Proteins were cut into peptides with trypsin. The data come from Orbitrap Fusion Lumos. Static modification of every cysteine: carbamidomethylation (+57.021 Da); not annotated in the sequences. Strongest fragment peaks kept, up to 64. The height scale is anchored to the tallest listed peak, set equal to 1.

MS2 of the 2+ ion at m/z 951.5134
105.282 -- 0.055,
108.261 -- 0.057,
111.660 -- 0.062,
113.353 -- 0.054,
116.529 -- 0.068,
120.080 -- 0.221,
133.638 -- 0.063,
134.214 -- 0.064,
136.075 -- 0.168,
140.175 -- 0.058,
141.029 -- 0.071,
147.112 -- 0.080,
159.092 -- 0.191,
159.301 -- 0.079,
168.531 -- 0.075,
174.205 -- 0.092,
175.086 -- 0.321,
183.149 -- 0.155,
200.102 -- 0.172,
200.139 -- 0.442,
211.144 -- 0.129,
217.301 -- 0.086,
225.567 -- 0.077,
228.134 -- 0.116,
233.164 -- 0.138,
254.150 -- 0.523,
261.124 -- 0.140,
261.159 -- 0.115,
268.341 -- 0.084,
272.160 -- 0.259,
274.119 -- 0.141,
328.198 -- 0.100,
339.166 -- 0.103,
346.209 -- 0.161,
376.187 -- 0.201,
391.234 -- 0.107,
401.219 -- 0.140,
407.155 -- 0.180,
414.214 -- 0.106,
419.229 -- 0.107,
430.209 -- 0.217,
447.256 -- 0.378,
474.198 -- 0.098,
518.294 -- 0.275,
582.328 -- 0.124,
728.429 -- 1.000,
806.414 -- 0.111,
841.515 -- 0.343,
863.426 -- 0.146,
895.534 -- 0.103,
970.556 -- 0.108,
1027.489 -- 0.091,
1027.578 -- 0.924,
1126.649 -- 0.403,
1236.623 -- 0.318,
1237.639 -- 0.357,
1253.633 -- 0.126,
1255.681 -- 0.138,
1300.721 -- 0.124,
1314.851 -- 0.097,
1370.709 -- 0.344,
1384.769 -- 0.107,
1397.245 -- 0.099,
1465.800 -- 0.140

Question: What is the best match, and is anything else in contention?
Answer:
1. GTIFLDEVGELPLATQAK	confident, 99%

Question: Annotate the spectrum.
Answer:
120.080 Imm-F
147.112 y1
183.149 internal LP-28
200.102 internal QA
200.139 y2-18
211.144 internal LP
233.164 internal IF-28
254.150 b3-18
261.159 internal IF
272.160 b3
328.198 y3-18
346.209 y3
376.187 internal FLD
391.234 a4
401.219 b4-18
419.229 b4
447.256 y4
518.294 y5
582.328 internal PLATQA
728.429 y7
841.515 y8
970.556 y9
1027.578 y10
1126.649 y11
1253.633 b12-18
1255.681 y12
1370.709 y13
1465.800 y14-18

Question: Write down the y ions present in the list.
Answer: y1, y3, y4, y5, y7, y8, y9, y10, y11, y12 and y13.

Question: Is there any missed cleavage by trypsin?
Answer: It has none.

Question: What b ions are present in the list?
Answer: b3 and b4.

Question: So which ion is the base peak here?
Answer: The m/z 728.429 peak is y7, meaning the last 7 residues (PLATQAK), charge 1+.